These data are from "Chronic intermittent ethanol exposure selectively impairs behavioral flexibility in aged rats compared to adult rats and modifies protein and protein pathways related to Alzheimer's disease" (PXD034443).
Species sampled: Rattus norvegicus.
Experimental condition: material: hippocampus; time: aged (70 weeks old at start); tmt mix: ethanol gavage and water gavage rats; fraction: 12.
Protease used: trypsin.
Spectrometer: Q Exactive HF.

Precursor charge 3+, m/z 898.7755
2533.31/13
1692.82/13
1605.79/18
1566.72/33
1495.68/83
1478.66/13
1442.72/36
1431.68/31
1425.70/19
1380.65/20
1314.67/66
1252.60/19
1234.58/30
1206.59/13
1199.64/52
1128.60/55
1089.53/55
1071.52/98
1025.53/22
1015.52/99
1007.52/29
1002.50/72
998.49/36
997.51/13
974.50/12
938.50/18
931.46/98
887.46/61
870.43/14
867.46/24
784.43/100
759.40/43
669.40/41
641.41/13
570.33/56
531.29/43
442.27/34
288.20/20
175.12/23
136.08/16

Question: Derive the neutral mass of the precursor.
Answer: 2693.305 Da, calculated as (m/z − 1.00728) × 3.

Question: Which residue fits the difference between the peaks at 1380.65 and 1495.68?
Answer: With a residue mass of 115.03, aspartate (D) matches the gap of 115.03.

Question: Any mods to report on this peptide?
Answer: Yes. Modification entry: a TMTpro tag on the N-terminus and oxidation on M5.

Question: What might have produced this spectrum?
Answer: (+304.21)-HQVDM(+15.99)ASYQDAIQQLDNELR
Chance of being right: 0.99

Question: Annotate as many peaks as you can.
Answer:
- Imm-Y, 136.08
- y1, 175.12
- y2, 288.20
- b1, 442.27
- y4, 531.29
- b2, 570.33
- a3, 641.41
- b3, 669.40
- y6, 759.40
- b4, 784.43
- b5-CH4SO, 867.46
- y7-NH3, 870.43
- y7, 887.46
- b5, 931.46
- b6-CH4SO, 938.50
- a6, 974.50
- y8-H2O, 997.51
- y8-NH3, 998.49
- b6, 1002.50
- y8, 1015.52
- b7-CH4SO, 1025.53
- b7-H2O, 1071.52
- b7, 1089.53
- y9, 1128.60
- y10, 1199.64
- b8-H2O, 1234.58
- b8, 1252.60
- y11, 1314.67
- b9, 1380.65
- y12-NH3, 1425.70
- b10-CH4SO, 1431.68
- y12, 1442.72
- b10-NH3, 1478.66
- b10, 1495.68
- b11, 1566.72
- y13, 1605.79
- y14, 1692.82